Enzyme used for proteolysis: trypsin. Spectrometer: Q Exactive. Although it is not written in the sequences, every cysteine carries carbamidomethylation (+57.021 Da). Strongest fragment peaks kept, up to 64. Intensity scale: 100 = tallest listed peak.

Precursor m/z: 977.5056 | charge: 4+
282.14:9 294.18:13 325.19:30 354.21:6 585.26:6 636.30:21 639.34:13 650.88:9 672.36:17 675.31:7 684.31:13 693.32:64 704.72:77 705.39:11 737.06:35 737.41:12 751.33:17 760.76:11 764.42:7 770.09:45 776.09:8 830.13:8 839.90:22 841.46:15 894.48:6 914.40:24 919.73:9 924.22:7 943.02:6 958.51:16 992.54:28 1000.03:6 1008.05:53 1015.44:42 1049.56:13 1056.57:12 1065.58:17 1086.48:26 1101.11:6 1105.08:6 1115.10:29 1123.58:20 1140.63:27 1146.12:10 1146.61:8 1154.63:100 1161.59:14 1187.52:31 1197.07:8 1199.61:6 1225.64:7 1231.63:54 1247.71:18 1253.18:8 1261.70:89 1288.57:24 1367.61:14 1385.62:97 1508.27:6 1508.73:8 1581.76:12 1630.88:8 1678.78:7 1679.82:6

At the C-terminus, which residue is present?
Lysine (K).

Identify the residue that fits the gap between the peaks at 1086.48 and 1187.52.
Difference 101.04, in line with threonine (T) (residue mass 101.05).

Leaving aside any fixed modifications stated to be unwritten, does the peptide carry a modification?
Nope.

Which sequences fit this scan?
TIPINPQKPFKLHTAGRDDVPPVPTTATYDTEQMK
How sure: 99%

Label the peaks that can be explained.
- 1154.63: b21-H2O^2+
- 1385.62: y12
- 1261.70: b23^2+
- 693.32: y12^2+
- 1231.63: y33^3+
- 1008.05: b18^2+
- 1015.44: y8
- 1187.52: y10
- 325.19: int(PIN)
- 1115.10: b20^2+
- 1086.48: y9
- 1288.57: y11
- 914.40: y7
- 839.90: y15^2+
- 636.30: y5
- 1123.58: y30^3+
- 1247.71: b11-NH3
- 751.33: y6
- 1065.58: b19^2+
- 841.46: b23^3+
- 1161.59: y31^3+
- 1367.61: y12-H2O
- 684.31: y12-H2O^2+
- 294.18: b3-H2O
- 1056.57: b19-H2O^2+
- 1581.76: y14
- 776.09: b21^3+
- 1253.18: b23-NH3^2+
- 1197.07: y22^2+
- 1678.78: y15
- 1508.27: y27^2+
- 354.21: int(PQK)
- 585.26: y10-H2O^2+

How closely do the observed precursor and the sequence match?
Error -1.4 ppm vs. calculated m/z 977.5069.

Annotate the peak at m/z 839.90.
What appears at m/z 839.90 is y15^2+, namely the last 15 residues (PPVPTTATYDTEQMK), charge 2+.